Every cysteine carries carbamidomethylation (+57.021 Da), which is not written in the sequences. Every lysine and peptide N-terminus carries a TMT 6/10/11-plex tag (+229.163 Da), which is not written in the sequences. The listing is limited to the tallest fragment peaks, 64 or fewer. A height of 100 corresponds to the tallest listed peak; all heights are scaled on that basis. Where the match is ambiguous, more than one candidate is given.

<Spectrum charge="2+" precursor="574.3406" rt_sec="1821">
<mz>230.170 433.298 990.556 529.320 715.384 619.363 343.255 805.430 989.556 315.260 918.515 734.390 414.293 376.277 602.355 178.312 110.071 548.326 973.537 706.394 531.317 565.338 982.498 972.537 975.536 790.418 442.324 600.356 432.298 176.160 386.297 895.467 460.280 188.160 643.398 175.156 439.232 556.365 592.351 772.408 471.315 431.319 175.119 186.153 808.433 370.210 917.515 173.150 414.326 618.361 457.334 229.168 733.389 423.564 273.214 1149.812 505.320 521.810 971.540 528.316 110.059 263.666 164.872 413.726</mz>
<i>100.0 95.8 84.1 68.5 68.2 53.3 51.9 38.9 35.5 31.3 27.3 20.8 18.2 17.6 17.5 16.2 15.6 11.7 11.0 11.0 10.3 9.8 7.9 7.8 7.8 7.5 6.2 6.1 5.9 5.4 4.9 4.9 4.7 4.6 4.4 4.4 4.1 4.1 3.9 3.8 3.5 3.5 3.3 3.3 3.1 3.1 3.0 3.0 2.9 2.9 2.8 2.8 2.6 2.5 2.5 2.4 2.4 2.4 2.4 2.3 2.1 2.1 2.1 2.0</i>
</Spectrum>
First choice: LADADGK
Match probability: 99%
Modified residues: only the fixed ones | Formula: C44[13C]8H88N10[15N]2O16 | Theoretical neutral mass: 1146.6650 Da | Precursor mass error: +1.4 ppm | Explained intensity: 61% | Bonds covered: 6 of 6 | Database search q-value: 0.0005 | Measured neutral mass: 1146.667 Da
Annotated peaks:
230.170 → cleaved tag
315.260 → a1
343.255 → b1
376.277 → y1
386.297 → a2
414.293 → b2
433.298 → y2
529.320 → b3
548.326 → y3
565.338 → precursor-H2O^2
600.356 → b4
619.363 → y4
715.384 → b5
734.390 → y5
772.408 → b6
805.430 → y6

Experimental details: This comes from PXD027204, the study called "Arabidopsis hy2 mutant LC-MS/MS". Sample from Arabidopsis thaliana. Experimental condition: strain: Col-4; material: seedlings; genotype: wild type; medium: half-strength Murashige and Skoog, 1% sucrose, agar; fraction: 5. Proteolysis: trypsin. MS instrument: Orbitrap Fusion Lumos | fragmentation: HCD.